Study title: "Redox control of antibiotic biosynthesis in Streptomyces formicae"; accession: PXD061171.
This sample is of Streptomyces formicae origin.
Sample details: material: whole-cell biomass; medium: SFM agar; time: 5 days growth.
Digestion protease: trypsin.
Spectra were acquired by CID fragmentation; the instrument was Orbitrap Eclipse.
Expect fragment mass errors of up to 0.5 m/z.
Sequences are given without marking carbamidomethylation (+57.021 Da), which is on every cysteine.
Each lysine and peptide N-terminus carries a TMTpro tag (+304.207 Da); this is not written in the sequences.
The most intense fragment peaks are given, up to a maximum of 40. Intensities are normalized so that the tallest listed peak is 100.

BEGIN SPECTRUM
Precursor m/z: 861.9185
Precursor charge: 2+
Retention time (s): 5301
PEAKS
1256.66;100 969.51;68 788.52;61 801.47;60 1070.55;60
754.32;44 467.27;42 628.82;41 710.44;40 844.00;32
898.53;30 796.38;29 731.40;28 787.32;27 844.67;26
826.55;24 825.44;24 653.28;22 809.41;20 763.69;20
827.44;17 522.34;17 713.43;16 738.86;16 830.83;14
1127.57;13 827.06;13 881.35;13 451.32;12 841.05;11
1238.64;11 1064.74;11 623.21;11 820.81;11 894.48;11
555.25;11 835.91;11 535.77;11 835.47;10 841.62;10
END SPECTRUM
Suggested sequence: GFGFNAATGEYGDL (0.99)
PTMs: only the fixed ones | Error: +0.2 ppm | Explained intensity: 45% | Cleavages seen: 7 of 13 | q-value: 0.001 | Protein: Chaperonin GroEL (groEL, A0A291QDT9) | Location: 475-488 | Species: Streptomyces formicae | Measured neutral mass: 1721.822 Da
Fragment annotation: {"467.27": "y4", "653.28": "y6", "713.43": "b4", "754.32": "y7", "809.41": "b5-H2O", "825.44": "y8", "827.44": "b5", "898.53": "b6", "969.51": "b7", "1070.55": "b8", "1127.57": "b9", "1238.64": "b10-H2O", "1256.66": "b10"}